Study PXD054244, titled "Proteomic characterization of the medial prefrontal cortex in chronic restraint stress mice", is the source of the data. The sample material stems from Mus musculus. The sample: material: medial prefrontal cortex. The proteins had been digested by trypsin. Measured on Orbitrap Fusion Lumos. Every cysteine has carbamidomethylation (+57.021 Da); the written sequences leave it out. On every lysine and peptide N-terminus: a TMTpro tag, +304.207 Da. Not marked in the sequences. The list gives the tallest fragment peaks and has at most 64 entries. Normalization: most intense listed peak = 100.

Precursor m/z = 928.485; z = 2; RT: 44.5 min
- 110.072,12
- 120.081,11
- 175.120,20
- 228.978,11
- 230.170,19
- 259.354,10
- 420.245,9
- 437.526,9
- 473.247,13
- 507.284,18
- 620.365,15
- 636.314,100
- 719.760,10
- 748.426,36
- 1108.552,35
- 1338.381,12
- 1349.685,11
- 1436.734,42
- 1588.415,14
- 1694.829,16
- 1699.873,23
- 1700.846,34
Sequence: DSIQPLFDTQMTR (almost certain)
Mods: only the fixed ones | Molecular formula: C74[13C]7H131N19[15N]2O26S | Backbone bonds with an ion: 6 of 12 | Neutral mass: 1854.955 Da | Residues the ladder does not order: P5-D8, T9-T12
Fragment matches: 636.314 y_5; 1436.734 y_12; 748.426 b_4; 1108.552 y_9; 175.120 y_1; 507.284 b_2; 620.365 b_3; 473.247 PLFD internal; 120.081 immonium F; 1349.685 y_11; 420.245 b_1